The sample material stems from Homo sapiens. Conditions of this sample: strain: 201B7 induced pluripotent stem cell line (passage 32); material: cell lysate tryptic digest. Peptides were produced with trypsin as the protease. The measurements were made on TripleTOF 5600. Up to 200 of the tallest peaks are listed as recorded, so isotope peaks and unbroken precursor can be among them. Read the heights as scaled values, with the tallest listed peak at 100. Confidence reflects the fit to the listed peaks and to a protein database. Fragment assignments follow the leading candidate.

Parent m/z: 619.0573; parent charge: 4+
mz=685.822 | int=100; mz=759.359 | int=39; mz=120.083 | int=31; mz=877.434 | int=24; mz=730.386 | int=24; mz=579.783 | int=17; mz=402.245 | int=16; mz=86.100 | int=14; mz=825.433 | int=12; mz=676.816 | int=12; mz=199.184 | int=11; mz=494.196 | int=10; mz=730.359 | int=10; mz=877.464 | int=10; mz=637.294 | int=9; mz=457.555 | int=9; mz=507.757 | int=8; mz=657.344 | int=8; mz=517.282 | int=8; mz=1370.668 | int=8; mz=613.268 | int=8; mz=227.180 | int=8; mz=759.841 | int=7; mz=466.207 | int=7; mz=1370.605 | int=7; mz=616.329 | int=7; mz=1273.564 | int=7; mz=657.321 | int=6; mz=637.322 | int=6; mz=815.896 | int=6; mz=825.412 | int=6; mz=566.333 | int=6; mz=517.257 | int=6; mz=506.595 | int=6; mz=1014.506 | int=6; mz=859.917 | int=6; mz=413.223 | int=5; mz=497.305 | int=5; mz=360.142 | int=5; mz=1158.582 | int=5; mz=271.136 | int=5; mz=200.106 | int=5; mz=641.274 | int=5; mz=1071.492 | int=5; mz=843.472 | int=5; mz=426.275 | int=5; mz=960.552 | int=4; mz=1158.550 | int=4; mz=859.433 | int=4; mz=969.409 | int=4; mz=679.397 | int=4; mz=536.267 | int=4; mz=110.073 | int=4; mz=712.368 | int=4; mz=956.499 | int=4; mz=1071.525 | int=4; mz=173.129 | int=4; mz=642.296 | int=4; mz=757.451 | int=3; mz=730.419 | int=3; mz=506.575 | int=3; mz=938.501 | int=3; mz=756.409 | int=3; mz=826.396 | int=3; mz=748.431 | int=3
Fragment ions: 402.245: y3 +NIR; 517.282: y4 +D; 616.329: y5 +V; 730.386: y6 +N; 877.464: y7 +F; 1014.506: y8 +H; 507.757: y8++; 1071.525: y9 +G; 536.267: y9++; 1158.550: y10 +S; 579.783: y10++; 1273.564: y11 +D; 637.294: y11++; 1370.668: y12 +P; 685.822: y12++; 457.555: y12+++; 759.359: y13++ +F; 506.575: y13+++; 815.896: y14++ +I; 859.433: y15++ +S; 227.180: b2 +LI; 426.275: b4 +AQ; 497.305: b5 +A; 657.344: b6 +C(+57.02); 756.409: b7 +V; 712.368: y6-H2O; 676.816: y12-H2O++; 825.433: b8-H2O; 826.396: b8-NH3; 938.501: b9-H2O; 199.184: a2; 494.196: int. PDSGH; 110.073: imm(H); 120.083: imm(F)
Call: LIAQAC(+57.02)VSIFPDSGHFNVDNIR - very strong
Elemental formula: C109H169N31O33S
Calculated mass: 2472.2220 Da
Precursor error: -8.8 ppm
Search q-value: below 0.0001
From protein: T-complex protein 1 subunit theta (CCT8, P50990)
Protein's organism: Homo sapiens
Order not fixed by the main ion series: A3-Q4, N20-R22